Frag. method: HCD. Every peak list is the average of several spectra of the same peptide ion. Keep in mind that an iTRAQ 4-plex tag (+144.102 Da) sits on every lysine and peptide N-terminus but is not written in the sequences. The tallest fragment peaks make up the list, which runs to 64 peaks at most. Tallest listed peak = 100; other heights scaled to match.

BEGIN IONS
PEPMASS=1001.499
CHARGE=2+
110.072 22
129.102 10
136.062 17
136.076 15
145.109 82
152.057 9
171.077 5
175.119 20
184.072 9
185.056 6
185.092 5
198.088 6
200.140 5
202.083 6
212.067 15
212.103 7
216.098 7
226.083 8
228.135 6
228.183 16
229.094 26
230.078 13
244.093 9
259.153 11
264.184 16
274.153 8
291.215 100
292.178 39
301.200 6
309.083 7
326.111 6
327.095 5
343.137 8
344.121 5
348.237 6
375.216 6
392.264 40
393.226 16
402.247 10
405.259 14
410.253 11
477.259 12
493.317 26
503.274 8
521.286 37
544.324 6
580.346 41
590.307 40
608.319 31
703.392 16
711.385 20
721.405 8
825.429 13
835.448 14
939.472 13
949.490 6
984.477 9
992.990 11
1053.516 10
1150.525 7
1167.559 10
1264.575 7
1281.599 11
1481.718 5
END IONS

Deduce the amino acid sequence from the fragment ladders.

The neutral mass of the precursor (m/z 1001.499, 2+) is 2000.983 Da.

Starting from water plus a proton (19.018), the y series reads from the C-terminus:
y1 291.215: +272.197 = K(+144.10)
y2 392.264: +101.049 = T
y3 493.317: +101.053 = T
y4 580.346: +87.029 = S
y5 711.385: +131.039 = M
y6 825.429: +114.044 = N
y7 939.472: +114.043 = N
y8 1053.516: +114.044 = N
y9 1167.559: +114.043 = N
y10 1281.599: +114.040 = N
y12 1481.718: +200.119 = a mass that would fit L/I + S, or T + V
Interval from the last y ion to the full peptide (MH+): 520.27 = unidentified residues

Start at 1.007 (a proton) and follow the b series from the N-terminus:
b1 292.178: +291.171 = F with the terminal +144.10
b2 393.226: +101.048 = T
b3 521.286: +128.060 = Q
b4 608.319: +87.033 = S
b5 721.405: +113.086 = L/I
b6 835.448: +114.043 = N
b7 949.490: +114.042 = N

It matches FTQSLNNNNNMSTTK, which is 2000.983 Da by calculation. These steps cannot tell L from I.

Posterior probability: 99%
Assigned peaks: {"145.109": "tag ion", "198.088": "internal QS-H2O", "200.140": "internal LN-CO", "216.098": "internal QS", "228.135": "internal LN", "229.094": "internal NN", "264.184": "a1", "291.215": "y1", "292.178": "b1", "343.137": "internal NNN", "375.216": "b2-H2O", "392.264": "y2", "393.226": "b2", "493.317": "y3", "503.274": "b3-H2O", "521.286": "b3", "580.346": "y4", "590.307": "b4-H2O", "608.319": "b4", "703.392": "b5-H2O", "711.385": "y5", "721.405": "b5", "825.429": "y6", "835.448": "b6", "939.472": "y7", "949.490": "b7", "992.990": "parent-NH3^2+", "1053.516": "y8", "1150.525": "y9-NH3", "1167.559": "y9", "1264.575": "y10-NH3", "1281.599": "y10", "1481.718": "y12"}